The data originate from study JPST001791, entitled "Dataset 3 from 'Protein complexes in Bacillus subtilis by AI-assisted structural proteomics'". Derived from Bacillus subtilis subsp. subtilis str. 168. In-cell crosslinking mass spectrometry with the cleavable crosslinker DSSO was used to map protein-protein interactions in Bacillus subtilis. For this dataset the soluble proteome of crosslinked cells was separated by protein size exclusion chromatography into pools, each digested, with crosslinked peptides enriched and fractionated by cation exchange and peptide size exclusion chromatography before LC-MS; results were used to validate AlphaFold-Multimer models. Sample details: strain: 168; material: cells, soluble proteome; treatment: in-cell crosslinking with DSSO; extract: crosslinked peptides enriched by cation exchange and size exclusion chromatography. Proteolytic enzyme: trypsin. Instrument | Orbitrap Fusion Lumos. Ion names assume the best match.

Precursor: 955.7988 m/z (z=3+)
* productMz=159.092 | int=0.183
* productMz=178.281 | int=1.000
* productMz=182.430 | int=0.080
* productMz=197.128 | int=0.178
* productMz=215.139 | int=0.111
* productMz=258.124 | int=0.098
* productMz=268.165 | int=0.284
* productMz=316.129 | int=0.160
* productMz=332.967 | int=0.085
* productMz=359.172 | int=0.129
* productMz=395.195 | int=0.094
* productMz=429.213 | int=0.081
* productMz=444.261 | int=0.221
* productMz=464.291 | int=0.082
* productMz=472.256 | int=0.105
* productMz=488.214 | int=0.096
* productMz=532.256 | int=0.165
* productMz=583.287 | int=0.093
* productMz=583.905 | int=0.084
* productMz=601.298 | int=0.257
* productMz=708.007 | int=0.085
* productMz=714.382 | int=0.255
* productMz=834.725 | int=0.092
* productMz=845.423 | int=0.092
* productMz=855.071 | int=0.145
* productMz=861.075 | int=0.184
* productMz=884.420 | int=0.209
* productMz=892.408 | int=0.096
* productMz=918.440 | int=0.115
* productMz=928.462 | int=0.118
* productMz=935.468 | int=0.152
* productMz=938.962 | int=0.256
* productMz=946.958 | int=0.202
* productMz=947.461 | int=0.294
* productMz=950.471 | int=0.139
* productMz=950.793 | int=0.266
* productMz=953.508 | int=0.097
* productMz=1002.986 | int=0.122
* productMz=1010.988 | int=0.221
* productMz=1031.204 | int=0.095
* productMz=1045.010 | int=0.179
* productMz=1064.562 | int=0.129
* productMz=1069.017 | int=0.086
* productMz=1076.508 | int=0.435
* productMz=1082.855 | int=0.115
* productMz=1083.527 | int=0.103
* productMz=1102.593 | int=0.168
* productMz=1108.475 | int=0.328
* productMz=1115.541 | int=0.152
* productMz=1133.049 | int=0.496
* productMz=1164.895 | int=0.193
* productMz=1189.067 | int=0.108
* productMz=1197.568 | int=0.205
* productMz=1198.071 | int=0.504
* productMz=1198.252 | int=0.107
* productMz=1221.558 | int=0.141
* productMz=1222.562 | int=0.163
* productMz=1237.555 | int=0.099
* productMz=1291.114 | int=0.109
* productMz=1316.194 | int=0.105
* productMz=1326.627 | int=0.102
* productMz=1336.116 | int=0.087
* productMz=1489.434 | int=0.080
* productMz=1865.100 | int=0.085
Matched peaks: 395.20 [y3+] | 532.26 [y4+] | 892.41 [y8+] | 1108.48 [y10+] | 1221.56 [y11+] | 938.96 [y18++] | 1002.99 [y19++] | 1076.51 [y20++] | 1133.05 [y21++] | 1197.57 [y22++] | 884.42 [y24+++] | 215.14 [b2+] | 472.26 [b4+] | 601.30 [b5+] | 714.38 [b6+] | 1189.07 [y22-NH3++] | 197.13 [b2-H2O+] | 268.17 [b3-H2O+] | 583.29 [b5-H2O+] | 444.26 [a4+] | 359.17 [internal TAW] | 429.21 [internal WEL] | 488.21 [internal TAWE] | 159.09 [Imm-W] | 1198.07 [y22++ isotope] | 1222.56 [y11+ isotope]
Assignment: LTAWELM[Oxidation]QGGIDVTLITDSMAAHTM[Oxidation]K
Confidence: 0.70
Runners-up: LTAWELMQGGIDVTLITDSM[Oxidation]AAHTM[Oxidation]K, 0.15
Protein: Methylthioribose-1-phosphate isomerase (mtnA, O31662)
Position in protein: 203-228
Measured neutral mass: 2864.375 Da